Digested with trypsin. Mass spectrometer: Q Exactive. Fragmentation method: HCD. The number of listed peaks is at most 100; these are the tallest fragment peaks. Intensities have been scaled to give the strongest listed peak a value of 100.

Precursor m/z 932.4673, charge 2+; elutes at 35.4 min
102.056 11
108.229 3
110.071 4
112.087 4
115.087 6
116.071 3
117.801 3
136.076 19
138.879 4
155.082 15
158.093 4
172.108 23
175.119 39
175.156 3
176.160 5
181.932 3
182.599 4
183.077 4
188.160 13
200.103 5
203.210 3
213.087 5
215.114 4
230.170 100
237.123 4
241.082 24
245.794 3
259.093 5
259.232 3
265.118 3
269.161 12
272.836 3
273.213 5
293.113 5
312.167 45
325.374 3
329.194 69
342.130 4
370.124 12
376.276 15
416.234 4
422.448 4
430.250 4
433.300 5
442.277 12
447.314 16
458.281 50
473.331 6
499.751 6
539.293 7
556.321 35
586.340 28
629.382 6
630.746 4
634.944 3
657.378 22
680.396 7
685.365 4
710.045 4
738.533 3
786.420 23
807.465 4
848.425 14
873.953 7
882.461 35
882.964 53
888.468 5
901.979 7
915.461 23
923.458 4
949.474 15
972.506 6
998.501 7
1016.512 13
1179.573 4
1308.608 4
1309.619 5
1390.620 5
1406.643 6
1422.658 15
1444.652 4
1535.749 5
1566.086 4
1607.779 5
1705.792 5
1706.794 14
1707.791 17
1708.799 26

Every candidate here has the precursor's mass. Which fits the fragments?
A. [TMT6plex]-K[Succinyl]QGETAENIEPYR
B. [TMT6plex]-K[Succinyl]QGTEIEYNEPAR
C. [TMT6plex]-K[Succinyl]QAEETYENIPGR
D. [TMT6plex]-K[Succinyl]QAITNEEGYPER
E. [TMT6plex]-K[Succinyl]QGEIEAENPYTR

C
A count of matched b and y ions gives 4 for A, 4 for B, 18 for C, 5 for D and 4 for E.

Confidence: fairly confident
Matched peaks: 175.119 (y1); 329.194 (y3); 442.277 (y4); 556.321 (y5); 685.365 (y6); 848.425 (y7); 949.474 (y8); 1406.643 (y12); 458.281 (b1); 586.340 (b2); 657.378 (b3); 786.420 (b4); 915.461 (b5); 1016.512 (b6); 1179.573 (b7); 1308.608 (b8); 1422.658 (b9); 1535.749 (b10); 158.093 (y1-NH3); 215.114 (y2-NH3); 312.167 (y3-NH3); 539.293 (y5-NH3); 998.501 (b6-H2O); 499.751 (b6-H2O++); 629.382 (a3); 923.458 (precursor-H2O++); 155.082 (internal PG); 172.108 (internal QA-CO); 200.103 (internal QA); 237.123 (internal TY-CO); 241.082 (internal EE-H2O); 259.093 (internal EE); 265.118 (internal TY); 293.113 (internal YE); 102.056 (imm E); 112.087 (imm R-NH3); 136.076 (imm Y); 230.170 (cleaved tag); 1309.619 (b8 13C)